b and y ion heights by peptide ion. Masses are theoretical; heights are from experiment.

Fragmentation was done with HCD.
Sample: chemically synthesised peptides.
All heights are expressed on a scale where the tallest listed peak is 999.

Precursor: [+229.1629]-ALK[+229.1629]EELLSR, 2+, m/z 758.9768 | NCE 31
175.119 (999) <y_1>; 262.151 (270) <y_2>;
301.207 (370) <b_1>; 375.235 (140) <y_3>;
414.291 (190) <b_2>; 450.800 (40) <b_4²⁺>;
488.319 (919) <y_4>; 515.321 (290) <b_5²⁺>;
552.335 (90) <y_7²⁺>; 571.863 (360) <b_6²⁺>;
608.877 (400) <y_8²⁺>; 617.362 (689) <y_5>;
628.405 (549) <b_7²⁺>; 671.921 (390) <b_8²⁺>;
746.404 (200) <y_6>; 771.549 (190) <b_3>;
900.592 (539) <b_4>; 1029.635 (729) <b_5>;
1103.662 (190) <y_7>; 1142.719 (170) <b_6>;
1216.746 (370) <y_8>; 1255.803 (270) <b_7>;
1342.835 (739) <b_8>

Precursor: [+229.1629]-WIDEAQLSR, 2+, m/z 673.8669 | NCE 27
175.119 (519) <y_1>; 262.151 (80) <y_2>;
375.235 (80) <y_3>; 416.250 (639) <b_1>;
503.294 (20) <y_4>; 529.334 (250) <b_2>;
574.331 (519) <y_5>; 644.361 (999) <b_3>;
703.373 (839) <y_6>; 773.403 (220) <b_4>;
818.400 (120) <y_7>; 844.440 (60) <b_5>;
931.484 (190) <y_8>; 972.499 (140) <b_6>;
1085.583 (40) <b_7>; 1172.615 (10) <b_8>

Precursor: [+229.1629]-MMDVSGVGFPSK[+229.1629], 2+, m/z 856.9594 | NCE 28
361.211 (290) <b_1>; 376.276 (180) <y_1>;
463.308 (70) <y_2>; 492.251 (190) <b_2>;
560.361 (999) <y_3>; 607.278 (919) <b_3>;
706.347 (340) <b_4>; 707.429 (70) <y_4>;
764.450 (569) <y_5>; 793.379 (200) <b_5>;
850.400 (210) <b_6>; 863.519 (70) <y_6>;
920.540 (220) <y_7>; 949.468 (420) <b_7>;
1006.490 (230) <b_8>; 1007.572 (400) <y_8>;
1106.641 (549) <y_9>; 1153.558 (480) <b_9>;
1221.668 (120) <y_10>; 1337.643 (60) <b_11>;
1352.708 (140) <y_11>

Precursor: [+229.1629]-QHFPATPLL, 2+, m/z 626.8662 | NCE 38
132.102 (20) <y_1>; 245.186 (170) <y_2>;
342.239 (350) <y_3>; 358.229 (260) <b_1>;
370.208 (140) <b_4²⁺>; 405.727 (220) <b_5²⁺>;
443.286 (50) <y_4>; 448.255 (50) <y_8²⁺>;
456.250 (80) <b_6²⁺>; 495.288 (859) <b_2>;
504.777 (60) <b_7²⁺>; 642.356 (999) <b_3>;
739.409 (50) <b_4>; 810.446 (140) <b_5>;
911.494 (90) <b_6>

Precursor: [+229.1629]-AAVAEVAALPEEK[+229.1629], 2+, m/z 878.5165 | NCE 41
301.207 (609) <b_1>; 372.244 (999) <b_2>;
376.276 (360) <y_1>; 471.313 (699) <b_3>;
505.318 (270) <y_2>; 542.350 (470) <b_4>;
634.361 (70) <y_3>; 671.393 (929) <b_5>;
731.414 (919) <y_4>; 770.461 (400) <b_6>;
841.498 (450) <b_7>; 844.498 (130) <y_5>;
912.535 (300) <b_8>; 915.535 (60) <y_6>;
986.572 (70) <y_7>; 1025.619 (40) <b_9>;
1085.640 (10) <y_8>; 1214.683 (10) <y_9>

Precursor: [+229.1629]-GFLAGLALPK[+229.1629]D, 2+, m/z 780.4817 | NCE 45
287.192 (679) <b_1>; 434.260 (999) <b_2>;
491.303 (130) <y_2>; 547.344 (609) <b_3>;
588.355 (889) <y_3>; 618.381 (430) <b_4>;
675.403 (909) <b_5>; 701.440 (120) <y_4>;
772.477 (50) <y_5>; 788.487 (609) <b_6>;
859.524 (440) <b_7>; 885.561 (10) <y_6>;
942.582 (20) <y_7>; 972.608 (50) <b_8>;
1013.619 (20) <y_8>

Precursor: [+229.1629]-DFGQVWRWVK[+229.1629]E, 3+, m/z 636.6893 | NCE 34
148.060 (71) <y_1>; 345.197 (571) <b_1>;
473.787 (107) <y_5²⁺>; 492.266 (178) <b_2>;
505.318 (678) <y_2>; 549.287 (107) <b_3>;
559.801 (464) <b_7²⁺>; 566.827 (107) <y_6²⁺>;
604.387 (392) <y_3>; 652.841 (143) <b_8²⁺>;
677.346 (749) <b_4>; 702.375 (143) <b_9²⁺>;
708.901 (178) <y_9²⁺>; 776.414 (714) <b_5>;
782.435 (999) <y_10²⁺>; 790.466 (820) <y_4>

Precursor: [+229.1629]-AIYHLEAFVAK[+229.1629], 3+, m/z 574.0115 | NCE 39
301.207 (60) <b_1>; 357.710 (999) <b_4²⁺>;
376.276 (270) <y_1>; 414.252 (150) <b_5²⁺>;
414.291 (170) <b_2>; 447.313 (589) <y_2>;
478.774 (549) <b_6²⁺>; 514.292 (400) <b_7²⁺>;
546.381 (310) <y_3>; 577.355 (839) <b_3>;
587.827 (20) <b_8²⁺>; 693.450 (180) <y_4>;
714.414 (210) <b_4>; 764.487 (150) <y_5>;
827.498 (10) <b_5>; 893.529 (100) <y_6>;
956.540 (10) <b_6>; 1006.613 (20) <y_7>

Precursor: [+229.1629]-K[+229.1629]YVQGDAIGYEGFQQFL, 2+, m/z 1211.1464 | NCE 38
132.102 (161) <y_1>; 279.170 (214) <y_2>;
407.229 (36) <y_3>; 587.428 (767) <b_1>;
667.398 (642) <b_8²⁺>; 695.908 (999) <b_9²⁺>;
750.491 (464) <b_2>; 777.440 (250) <b_10²⁺>;
841.961 (303) <b_11²⁺>; 849.560 (375) <b_3>;
870.472 (357) <b_12²⁺>; 944.006 (54) <b_13²⁺>;
977.618 (285) <b_4>; 1008.036 (54) <b_14²⁺>;
1034.640 (89) <b_5>; 1149.667 (856) <b_6>;
1220.704 (482) <b_7>; 1333.788 (232) <b_8>;
1390.809 (143) <b_9>; 1553.873 (54) <b_10>;
1739.937 (18) <b_12>